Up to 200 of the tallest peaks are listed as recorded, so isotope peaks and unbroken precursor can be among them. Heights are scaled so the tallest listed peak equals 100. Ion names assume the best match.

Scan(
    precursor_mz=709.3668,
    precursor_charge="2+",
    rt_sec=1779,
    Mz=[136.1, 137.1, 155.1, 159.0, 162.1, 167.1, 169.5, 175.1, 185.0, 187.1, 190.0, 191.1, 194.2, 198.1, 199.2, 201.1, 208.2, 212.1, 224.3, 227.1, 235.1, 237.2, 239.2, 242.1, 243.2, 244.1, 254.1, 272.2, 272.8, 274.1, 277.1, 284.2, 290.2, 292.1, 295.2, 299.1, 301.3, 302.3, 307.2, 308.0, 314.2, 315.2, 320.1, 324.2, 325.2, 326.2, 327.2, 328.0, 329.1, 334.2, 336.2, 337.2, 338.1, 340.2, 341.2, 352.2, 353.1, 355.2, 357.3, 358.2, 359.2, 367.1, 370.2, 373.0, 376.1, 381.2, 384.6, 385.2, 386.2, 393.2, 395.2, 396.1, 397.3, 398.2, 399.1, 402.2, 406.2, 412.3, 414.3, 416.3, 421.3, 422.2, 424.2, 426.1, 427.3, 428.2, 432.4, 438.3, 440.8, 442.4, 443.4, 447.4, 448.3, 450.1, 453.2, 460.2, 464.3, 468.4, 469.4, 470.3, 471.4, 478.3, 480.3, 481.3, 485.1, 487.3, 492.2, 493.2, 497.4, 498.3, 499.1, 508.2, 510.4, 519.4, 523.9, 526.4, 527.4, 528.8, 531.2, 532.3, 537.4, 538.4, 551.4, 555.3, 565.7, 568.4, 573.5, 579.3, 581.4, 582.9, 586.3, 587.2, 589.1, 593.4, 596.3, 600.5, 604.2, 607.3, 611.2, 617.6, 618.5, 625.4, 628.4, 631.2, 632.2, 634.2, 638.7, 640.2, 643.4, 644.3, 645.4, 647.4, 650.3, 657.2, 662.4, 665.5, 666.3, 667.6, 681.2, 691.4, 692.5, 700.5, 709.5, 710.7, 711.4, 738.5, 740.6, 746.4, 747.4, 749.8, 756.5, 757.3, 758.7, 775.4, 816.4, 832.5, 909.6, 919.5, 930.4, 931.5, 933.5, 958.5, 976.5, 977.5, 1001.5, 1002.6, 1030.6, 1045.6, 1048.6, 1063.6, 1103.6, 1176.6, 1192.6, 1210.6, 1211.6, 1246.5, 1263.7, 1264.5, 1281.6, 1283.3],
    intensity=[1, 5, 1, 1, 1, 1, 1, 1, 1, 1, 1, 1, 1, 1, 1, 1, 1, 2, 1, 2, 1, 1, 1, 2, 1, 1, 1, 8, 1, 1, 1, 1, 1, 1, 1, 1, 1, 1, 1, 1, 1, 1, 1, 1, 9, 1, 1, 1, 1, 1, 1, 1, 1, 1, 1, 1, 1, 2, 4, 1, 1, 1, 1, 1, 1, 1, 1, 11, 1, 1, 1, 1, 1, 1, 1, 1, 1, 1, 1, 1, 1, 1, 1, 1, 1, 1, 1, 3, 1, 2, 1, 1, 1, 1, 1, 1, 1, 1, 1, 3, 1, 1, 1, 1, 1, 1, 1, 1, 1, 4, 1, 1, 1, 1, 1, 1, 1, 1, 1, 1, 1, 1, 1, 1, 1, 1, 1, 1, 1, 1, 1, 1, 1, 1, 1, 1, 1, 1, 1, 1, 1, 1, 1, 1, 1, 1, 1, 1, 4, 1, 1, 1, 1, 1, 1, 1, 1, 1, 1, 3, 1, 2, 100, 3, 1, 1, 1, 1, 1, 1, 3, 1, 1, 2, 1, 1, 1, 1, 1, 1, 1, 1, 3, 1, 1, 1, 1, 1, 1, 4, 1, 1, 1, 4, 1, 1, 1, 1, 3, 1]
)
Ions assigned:
- 155.1: y1 +K[+8.0142]
- 242.1: y2 +S
- 370.2: y3 +Q
- 485.1: y4 +D
- 586.3: y5 +T
- 643.4: y6 +G
- 756.5: y7 +L
- 919.5: y8 +Y
- 976.5: y9 +G
- 1063.6: y10 +S
- 1210.6: y11 +F
- 1281.6: y12 +A
- 208.2: b2 +K[+8.0142]A
- 355.2: b3 +F
- 442.4: b4 +S
- 662.4: b6 +GY
- 775.4: b7 +L
- 832.5: b8 +G
- 933.5: b9 +T
- 1048.6: b10 +D
- 1176.6: b11 +Q
- 137.1: y1-H2O
- 353.1: y3-NH3
- 337.2: b3-H2O
- 700.5: precursor-H2O++
- 136.1: Imm-Y
- 443.4: b4 M+1
- 644.3: y6 M+1
- 757.3: y7 M+1
- 977.5: y9 M+1
- 1211.6: y11 M+1
Suggested sequence: K[+8.0142]AFSGYLGTDQSK[+8.0142]
Estimated probability: 0.99
Other contenders: none close
Error: -2.1 ppm | Cleavages seen: 12 of 12 | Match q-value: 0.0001 | Source protein: S-formylglutathione hydrolase (ESD, P10768) | Order not shown by the fragments: none

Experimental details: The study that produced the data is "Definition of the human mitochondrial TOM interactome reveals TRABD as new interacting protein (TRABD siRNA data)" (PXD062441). Source organism: Homo sapiens. Conditions of this sample: strain: HEK293 Flp-In T-REx; material: whole cell lysate; medium: SILAC DMEM high glucose with 10% dialyzed FBS; time: 72 h after siRNA transfection; silac mix: TRABD siRNA versus non-targeting siRNA. Protease used: trypsin. Mass spectrometer: Orbitrap Ascend. Fragmentation method: HCD. MS2 resolution: low (0.5 m/z tolerance).